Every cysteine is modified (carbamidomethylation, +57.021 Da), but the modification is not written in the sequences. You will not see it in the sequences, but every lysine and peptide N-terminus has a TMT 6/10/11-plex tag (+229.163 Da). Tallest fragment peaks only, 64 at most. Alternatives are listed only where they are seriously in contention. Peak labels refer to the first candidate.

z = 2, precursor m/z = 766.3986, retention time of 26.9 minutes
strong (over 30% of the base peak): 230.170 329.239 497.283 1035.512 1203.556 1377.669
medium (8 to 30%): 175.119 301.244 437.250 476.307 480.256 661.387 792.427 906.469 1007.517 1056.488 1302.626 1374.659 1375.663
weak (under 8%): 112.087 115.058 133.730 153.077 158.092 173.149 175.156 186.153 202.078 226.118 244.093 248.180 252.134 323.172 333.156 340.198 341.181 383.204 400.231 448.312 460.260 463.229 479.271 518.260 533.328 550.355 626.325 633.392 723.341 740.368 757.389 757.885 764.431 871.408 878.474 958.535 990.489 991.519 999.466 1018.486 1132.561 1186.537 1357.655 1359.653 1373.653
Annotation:
175.119 → y1
400.231 → y4
497.283 → y5
626.325 → y6
740.368 → y7
871.408 → y8
999.466 → y9
1056.488 → y10
1203.556 → y11
329.239 → b1
476.307 → b2
533.328 → b3
661.387 → b4
792.427 → b5
906.469 → b6
1035.512 → b7
1132.561 → b8
158.092 → y1-NH3
383.204 → y4-NH3
480.256 → y5-NH3
723.341 → y7-NH3
1186.537 → y11-NH3
1018.486 → b7-NH3
301.244 → a1
448.312 → a2
633.392 → a4
764.431 → a5
878.474 → a6
1007.517 → a7
757.389 → precursor-H2O^2+
757.885 → precursor-NH3^2+
226.118 → int. PGA
244.093 → int. NE
252.134 → int. PPG
323.172 → int. PPGA
333.156 → int. FGQ
112.087 → immonium R-NH3
230.170 → whole tag
Suggested sequence: VFGQMNEPPGAR
Assignment confidence: almost certain
Formula: C64[13C]4H107N18[15N]O19S | Precursor mass error: +0.7 ppm | Intensity explained: 76% | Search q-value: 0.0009 | Neutral mass: 1530.783 Da | Peptide ends: one end was not made by the enzyme | Order taken from the database: P9-A11

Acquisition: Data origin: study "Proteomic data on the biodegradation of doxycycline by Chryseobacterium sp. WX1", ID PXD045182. Organism of origin: Chryseobacterium sp. P567. Conditions of this sample: strain: WX1; material: cells; time: 24 h; medium: doxycycline degradation medium. Digest: trypsin. Acquired on Orbitrap Exploris 480 with HCD.